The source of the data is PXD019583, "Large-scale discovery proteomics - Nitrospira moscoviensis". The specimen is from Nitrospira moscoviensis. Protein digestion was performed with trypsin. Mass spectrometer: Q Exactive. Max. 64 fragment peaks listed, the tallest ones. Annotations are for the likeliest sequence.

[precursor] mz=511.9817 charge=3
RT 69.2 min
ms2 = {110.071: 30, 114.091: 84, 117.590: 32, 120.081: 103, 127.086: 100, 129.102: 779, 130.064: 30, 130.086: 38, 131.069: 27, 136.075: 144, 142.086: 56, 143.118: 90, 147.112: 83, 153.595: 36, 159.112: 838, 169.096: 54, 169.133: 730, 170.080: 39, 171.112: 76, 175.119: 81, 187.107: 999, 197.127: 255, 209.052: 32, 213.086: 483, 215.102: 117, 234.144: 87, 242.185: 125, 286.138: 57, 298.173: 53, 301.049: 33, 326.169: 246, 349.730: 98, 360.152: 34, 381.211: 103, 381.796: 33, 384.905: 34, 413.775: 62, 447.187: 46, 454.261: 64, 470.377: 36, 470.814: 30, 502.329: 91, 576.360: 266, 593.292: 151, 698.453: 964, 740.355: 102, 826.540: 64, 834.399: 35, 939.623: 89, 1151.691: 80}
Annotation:
- 175.119: y1+
- 502.329: y4+
- 698.453: y6+
- 349.730: y6++
- 826.540: y7+
- 413.775: y7++
- 939.623: y8+
- 1151.691: y10+
- 576.360: y10++
- 187.107: b2+
- 169.096: b2-H2O+
- 159.112: a2+
- 169.133: int(VP-CO)
- 197.127: int(VP)
- 213.086: int(PD)
- 242.185: int(LK)
- 326.169: int(PDL)
- 454.261: int(PDLK)
Top candidate: SVPVPDLKPVLTLR
Confidence: very strong
Other possibilities: n/a
Elemental formula: C71H124N18O19
Precursor error: -3.7 ppm
Explained intensity: 67%
Source protein: Alanine racemase (alr, A0A0K2GBC5)
Residues: 238-251
Precursor neutral mass: 1532.923 Da